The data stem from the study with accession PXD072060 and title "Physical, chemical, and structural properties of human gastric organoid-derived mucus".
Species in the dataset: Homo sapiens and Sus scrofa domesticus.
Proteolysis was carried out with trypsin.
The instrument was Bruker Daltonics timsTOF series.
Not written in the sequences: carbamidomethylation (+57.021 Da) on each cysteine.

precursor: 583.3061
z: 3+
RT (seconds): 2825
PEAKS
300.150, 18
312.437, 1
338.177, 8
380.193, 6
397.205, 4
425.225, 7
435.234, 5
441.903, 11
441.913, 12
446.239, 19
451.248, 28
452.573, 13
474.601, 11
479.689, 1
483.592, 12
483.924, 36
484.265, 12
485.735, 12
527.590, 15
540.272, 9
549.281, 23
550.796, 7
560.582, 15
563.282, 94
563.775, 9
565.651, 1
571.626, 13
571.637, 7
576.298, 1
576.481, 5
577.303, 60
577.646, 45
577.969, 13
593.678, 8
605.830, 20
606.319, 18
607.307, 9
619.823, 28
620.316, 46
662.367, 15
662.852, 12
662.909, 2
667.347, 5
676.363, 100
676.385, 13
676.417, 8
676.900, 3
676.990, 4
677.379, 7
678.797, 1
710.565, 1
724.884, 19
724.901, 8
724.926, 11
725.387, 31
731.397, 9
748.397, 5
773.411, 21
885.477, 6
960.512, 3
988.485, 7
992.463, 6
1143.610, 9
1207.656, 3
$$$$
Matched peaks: 300.150: y3+; 397.205: y4+; 988.485: b9+; 563.282: b10++; 619.823: b11++; 676.363: b12++; 724.884: b13++; 773.411: b14++; 485.735: b9-H2O++; 667.347: b12-H2O++; 577.303: precursor-H2O+++; 725.387: b13++ M+1
Best hit: SGNTFRPEVHLLPPPS [0.35]; or none of these [0.65]